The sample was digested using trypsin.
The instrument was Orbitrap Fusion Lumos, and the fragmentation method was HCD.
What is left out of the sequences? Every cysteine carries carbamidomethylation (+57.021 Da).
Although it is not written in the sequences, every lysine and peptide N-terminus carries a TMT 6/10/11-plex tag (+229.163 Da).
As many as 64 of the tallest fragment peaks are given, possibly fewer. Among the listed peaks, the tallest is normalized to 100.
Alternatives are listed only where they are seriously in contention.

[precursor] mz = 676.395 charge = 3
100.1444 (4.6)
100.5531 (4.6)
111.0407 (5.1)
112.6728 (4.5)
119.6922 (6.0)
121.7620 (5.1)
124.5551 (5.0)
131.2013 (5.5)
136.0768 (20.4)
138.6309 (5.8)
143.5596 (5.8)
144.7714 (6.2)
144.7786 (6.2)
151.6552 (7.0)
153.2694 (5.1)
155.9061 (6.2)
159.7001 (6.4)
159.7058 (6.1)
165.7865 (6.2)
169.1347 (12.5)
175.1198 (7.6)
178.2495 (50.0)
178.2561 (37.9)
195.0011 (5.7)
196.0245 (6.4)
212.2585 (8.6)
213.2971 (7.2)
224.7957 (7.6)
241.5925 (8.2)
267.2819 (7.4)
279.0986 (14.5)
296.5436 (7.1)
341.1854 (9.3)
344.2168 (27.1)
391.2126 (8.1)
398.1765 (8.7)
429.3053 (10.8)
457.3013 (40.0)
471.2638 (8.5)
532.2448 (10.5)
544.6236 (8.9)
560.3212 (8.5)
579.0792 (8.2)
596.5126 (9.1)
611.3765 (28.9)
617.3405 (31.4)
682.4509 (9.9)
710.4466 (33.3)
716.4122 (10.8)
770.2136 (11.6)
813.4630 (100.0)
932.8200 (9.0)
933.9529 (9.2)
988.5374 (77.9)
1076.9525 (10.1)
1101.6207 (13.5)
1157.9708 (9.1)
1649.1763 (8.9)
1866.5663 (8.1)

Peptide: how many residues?
Its length is 17 residues.

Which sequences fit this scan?
NIPGVYDIIPVGSQGIR [0.99]

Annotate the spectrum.
136.0768 Imm-Y; 175.1198 y1; 279.0986 int YD; 341.1854 int PVGS; 344.2168 b1; 429.3053 a2; 457.3013 b2; 532.2448 int PGVYD; 560.3212 y5; 611.3765 b4; 617.3405 y6; 682.4509 a5; 710.4466 b5; 716.4122 y7; 813.4630 y8; 988.5374 b7; 1101.6207 b8

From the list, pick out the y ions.
y1, y5, y6, y7 and y8.

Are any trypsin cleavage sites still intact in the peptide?
None.